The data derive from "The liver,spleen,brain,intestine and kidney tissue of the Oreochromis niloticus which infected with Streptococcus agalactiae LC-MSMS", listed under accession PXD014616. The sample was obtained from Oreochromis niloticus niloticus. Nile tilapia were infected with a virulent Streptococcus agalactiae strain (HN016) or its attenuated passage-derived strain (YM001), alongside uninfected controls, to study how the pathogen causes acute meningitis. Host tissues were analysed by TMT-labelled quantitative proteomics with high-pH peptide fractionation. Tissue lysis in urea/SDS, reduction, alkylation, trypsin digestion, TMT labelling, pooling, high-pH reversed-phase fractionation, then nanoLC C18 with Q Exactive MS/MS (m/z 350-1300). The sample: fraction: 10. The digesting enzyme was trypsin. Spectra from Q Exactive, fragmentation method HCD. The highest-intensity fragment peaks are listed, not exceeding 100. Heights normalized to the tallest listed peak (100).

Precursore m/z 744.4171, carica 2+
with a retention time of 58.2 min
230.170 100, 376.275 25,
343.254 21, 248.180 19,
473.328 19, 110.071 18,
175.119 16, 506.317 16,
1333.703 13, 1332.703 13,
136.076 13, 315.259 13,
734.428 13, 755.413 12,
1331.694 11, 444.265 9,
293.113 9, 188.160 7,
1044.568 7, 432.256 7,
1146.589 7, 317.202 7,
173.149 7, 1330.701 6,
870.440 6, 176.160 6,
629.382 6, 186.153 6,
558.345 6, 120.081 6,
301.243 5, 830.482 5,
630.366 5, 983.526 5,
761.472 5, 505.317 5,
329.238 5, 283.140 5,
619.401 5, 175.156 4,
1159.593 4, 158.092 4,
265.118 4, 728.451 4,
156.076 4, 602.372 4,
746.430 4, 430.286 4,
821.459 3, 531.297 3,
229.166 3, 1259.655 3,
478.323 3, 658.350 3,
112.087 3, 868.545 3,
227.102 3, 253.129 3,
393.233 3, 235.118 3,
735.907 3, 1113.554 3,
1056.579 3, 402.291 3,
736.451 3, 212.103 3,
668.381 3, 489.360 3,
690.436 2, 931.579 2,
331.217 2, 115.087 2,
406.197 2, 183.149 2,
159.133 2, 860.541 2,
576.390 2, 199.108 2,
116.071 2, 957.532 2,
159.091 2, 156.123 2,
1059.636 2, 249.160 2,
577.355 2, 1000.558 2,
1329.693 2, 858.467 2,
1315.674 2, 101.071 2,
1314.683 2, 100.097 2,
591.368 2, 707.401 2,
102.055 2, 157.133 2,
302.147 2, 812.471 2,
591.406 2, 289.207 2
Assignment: [+229.1629]-VDSVLSPELGSR
Chance of being right: 90%
Elemental formula: C61[13C]4H111N16[15N]O22
Precursor error: +0.2 ppm
Source protein: CCAAT enhancer binding protein beta (CEBPB, I3KZ92)
Position in protein: 111-122
Species: Oreochromis niloticus
Neutral mass: 1486.820 Da
Stretches of unproven order: L5-S6, P7-E8, L9-S11
Annotated peaks: {"tag ion": 230.170, "y1": 175.119, "b2": 444.265, "y10": 1044.568, "y4": 432.256, "a1": 301.243, "b6": 830.482, "b4": 630.366, "b1": 329.238, "y11": 1159.593, "y1-NH3": 158.092, "a4": 602.372, "b3": 531.297, "y6": 658.350, "imm R-NH3": 112.087, "precursor-NH3++": 735.907, "b8": 1056.579, "y9": 957.532, "y8": 858.467, "imm E": 102.055, "y3-NH3": 302.147, "b6-H2O": 812.471}